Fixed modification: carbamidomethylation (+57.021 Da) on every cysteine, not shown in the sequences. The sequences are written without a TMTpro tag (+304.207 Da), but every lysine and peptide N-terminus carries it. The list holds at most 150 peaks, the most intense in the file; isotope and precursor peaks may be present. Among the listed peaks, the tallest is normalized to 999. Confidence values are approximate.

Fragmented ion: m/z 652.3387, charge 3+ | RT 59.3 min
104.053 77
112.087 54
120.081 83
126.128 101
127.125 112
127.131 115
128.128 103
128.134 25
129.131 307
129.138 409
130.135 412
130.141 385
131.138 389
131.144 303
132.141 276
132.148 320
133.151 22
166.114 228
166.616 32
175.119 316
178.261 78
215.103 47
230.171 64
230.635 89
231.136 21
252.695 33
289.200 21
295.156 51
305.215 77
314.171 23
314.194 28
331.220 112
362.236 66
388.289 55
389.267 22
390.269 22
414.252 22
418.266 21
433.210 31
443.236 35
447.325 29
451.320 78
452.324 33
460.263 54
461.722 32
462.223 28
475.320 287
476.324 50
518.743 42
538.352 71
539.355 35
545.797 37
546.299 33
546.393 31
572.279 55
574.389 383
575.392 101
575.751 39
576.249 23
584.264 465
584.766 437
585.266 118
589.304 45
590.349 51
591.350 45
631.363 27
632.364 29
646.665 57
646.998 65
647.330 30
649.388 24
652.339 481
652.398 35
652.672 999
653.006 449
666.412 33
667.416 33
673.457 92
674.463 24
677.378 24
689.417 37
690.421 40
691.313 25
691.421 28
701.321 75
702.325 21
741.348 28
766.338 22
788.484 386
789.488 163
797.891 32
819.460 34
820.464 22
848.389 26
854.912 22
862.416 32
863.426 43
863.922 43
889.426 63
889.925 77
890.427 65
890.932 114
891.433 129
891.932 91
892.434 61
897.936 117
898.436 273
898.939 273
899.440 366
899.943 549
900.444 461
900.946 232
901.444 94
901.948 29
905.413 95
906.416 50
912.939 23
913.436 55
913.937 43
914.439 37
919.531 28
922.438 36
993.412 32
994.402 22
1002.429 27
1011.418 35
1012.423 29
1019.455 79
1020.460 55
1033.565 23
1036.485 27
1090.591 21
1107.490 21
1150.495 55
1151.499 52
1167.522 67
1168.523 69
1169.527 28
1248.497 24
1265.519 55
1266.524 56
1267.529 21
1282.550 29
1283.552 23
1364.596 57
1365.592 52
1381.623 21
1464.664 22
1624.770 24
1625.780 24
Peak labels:
104.053	immonium M
112.087	immonium R-NH3
120.081	immonium F
126.128	tag reporter
127.125	tag reporter
127.131	tag reporter
128.128	tag reporter
128.134	tag reporter
129.131	tag reporter
129.138	tag reporter
130.135	tag reporter
130.141	tag reporter
131.138	tag reporter
131.144	tag reporter
132.141	tag reporter
132.148	tag reporter
133.151	tag reporter
166.114	y2++
166.616	y2++ isotope
175.119	y1
215.103	int. VD
230.635	y3++
231.136	y3++ isotope
295.156	y4++
305.215	tag ion
314.171	int. VVD
314.194	y2-NH3
331.220	y2
362.236	b1
433.210	y6++
443.236	y3-NH3
447.325	a2
460.263	y3
461.722	y7++
462.223	y7++ isotope
475.320	b2
476.324	b2 isotope
518.743	y8++
546.393	a3
572.279	y4-NH3
574.389	b3
575.392	b3 isotope
575.751	y9-NH3++
576.249	y9-NH3++ isotope
584.264	y9++
584.766	y9++ isotope
585.266	y9++ 2nd isotope
589.304	y4
646.665	prec-NH3+++
646.998	prec-NH3+++ isotope
647.330	prec-NH3+++ 2nd isotope
652.339	prec+++
652.672	prec+++ isotope
653.006	prec+++ 2nd isotope
673.457	b4
674.463	b4 isotope
691.313	y11++
701.321	y5-NH3
702.325	y5-NH3 isotope
788.484	b5
789.488	b5 isotope
848.389	y6-NH3
905.413	y7-NH3
906.416	y7-NH3 isotope
919.531	b6
922.438	y7
1019.455	y8-NH3
1020.460	y8-NH3 isotope
1033.565	b7
1036.485	y8
1090.591	b8
1150.495	y9-NH3
1151.499	y9-NH3 isotope
1167.522	y9
1168.523	y9 isotope
1169.527	y9 2nd isotope
1265.519	y10-NH3
1266.524	y10-NH3 isotope
1267.529	y10-NH3 2nd isotope
1282.550	y10
1283.552	y10 isotope
1364.596	y11-NH3
1365.592	y11-NH3 isotope
1381.623	y11
Possible peptides:
- GLVVDMNGFEEERR - 99%
PTMs: only the fixed ones; Calculated monoisotopic mass: 1953.9903 Da; Error: +2.0 ppm; Explained intensity: 69%; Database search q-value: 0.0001; Protein's organism: Mus musculus; Precursor neutral mass: 1953.994 Da; Residues the ladder does not order: F9-E10

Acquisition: This one is from Mus musculus. Experimental condition: material: heart. Cleavage enzyme: trypsin. MS/MS on Orbitrap Fusion Lumos, fragmentation by HCD.